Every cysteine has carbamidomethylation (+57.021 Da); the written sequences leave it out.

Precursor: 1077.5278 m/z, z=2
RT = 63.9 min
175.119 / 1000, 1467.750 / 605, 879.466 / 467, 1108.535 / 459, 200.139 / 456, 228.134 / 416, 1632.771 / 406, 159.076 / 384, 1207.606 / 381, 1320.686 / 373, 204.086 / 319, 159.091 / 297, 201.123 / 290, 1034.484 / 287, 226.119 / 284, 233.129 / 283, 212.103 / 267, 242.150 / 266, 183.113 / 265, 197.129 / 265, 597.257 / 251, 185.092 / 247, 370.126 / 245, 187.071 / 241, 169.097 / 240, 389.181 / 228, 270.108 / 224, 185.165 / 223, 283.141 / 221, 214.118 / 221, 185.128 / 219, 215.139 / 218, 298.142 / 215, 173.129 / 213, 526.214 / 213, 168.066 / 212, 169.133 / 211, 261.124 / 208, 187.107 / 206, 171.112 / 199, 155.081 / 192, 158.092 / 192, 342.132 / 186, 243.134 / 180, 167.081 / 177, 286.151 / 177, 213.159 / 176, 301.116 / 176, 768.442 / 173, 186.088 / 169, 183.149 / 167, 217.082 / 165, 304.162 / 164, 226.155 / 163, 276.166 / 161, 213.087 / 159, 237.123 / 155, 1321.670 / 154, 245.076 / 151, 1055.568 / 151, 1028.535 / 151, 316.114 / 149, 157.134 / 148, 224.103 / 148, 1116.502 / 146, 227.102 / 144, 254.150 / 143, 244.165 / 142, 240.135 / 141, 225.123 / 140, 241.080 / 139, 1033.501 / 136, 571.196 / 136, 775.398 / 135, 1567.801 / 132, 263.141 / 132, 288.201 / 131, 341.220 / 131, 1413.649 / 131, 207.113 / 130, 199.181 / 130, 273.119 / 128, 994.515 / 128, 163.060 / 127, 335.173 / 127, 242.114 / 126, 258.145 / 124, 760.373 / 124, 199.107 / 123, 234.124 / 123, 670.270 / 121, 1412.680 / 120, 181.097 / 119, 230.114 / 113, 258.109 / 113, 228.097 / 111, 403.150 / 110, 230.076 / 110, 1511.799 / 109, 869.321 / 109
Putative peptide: SAEDANVFLVNDFQSTLQR
Match confidence: highly likely
Molecular formula: C93H144N26O33
Calculated mass: 2153.0389 Da
Intensity explained: 24%
Measured neutral mass: 2153.041 Da
Annotated peaks: 175.119 y1, 1467.750 y12, 879.466 y7, 1108.535 y9, 159.076 b2, 1207.606 y10, 1320.686 y11, 270.108 b3-H2O, 158.092 y1-NH3, 286.151 y2-NH3, 301.116 internal-DAN, 316.114 internal-AED, 571.196 b6-NH3, 775.398 y13-NH3²⁺, 670.270 b7-NH3

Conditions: Enzyme used for proteolysis: trypsin. Which fragmentation method? HCD.